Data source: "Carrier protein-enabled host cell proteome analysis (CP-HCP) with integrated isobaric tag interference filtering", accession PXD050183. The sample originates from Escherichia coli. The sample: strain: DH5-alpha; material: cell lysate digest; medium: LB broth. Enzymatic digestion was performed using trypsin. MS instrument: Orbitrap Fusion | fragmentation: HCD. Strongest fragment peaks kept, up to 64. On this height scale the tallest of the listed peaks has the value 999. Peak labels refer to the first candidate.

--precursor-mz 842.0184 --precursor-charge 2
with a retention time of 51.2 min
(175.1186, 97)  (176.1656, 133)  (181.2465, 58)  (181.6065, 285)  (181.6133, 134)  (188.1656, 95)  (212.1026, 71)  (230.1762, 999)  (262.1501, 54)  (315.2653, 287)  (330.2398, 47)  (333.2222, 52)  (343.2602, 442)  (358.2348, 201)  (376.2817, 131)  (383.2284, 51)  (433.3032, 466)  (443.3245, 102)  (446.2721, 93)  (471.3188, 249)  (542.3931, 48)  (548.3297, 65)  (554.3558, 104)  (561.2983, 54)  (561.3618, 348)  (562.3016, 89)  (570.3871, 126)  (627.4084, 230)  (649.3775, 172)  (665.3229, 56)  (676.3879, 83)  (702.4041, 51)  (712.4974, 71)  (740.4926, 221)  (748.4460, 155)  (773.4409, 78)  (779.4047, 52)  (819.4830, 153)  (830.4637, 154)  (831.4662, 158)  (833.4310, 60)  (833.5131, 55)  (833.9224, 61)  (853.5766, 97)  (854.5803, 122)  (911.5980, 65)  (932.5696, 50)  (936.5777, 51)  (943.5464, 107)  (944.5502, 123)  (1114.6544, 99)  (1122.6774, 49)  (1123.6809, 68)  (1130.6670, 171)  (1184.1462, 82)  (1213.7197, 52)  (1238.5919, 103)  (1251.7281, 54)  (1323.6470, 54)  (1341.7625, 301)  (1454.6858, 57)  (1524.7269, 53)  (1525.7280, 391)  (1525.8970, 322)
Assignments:
  376.2817 y1+
  433.3032 y2+
  561.3618 y4+
  676.3879 y5+
  773.4409 y6+
  830.4637 y7+
  943.5464 y8+
  358.2348 b2+
  471.3188 b3+
  570.3871 b4+
  627.4084 b5+
  740.4926 b6+
  853.5766 b7+
  1122.6774 b10+
  330.2398 a2+
  443.3245 a3+
  542.3931 a4+
  712.4974 a6+
  833.5131 p-NH3++
  831.4662 y7+ M+1
  944.5502 y8+ M+1
  1123.6809 b10+ M+1
Proposed peptide: [TMT6plex]-GAIVGIIGPN[Deamidated]GAGK[TMT6plex]
Confidence: secure, 99%
Could also be: nothing close
PTMs: a TMT 6/10/11-plex tag on the N-terminus, deamidation on N10 and a TMT 6/10/11-plex tag on K14
Chemical formula: C70[13C]8H133N17[15N]2O21
Theoretical neutral mass: 1682.0133 Da
Precursor error: +5.3 ppm
Intensity explained: 35%
Bonds covered: 11 of 13
Protein match: Energy-dependent translational throttle protein EttA (ettA, P0A9W4)
Measured neutral mass: 1682.022 Da
Order not shown by the fragments: G1-A2, G11-A12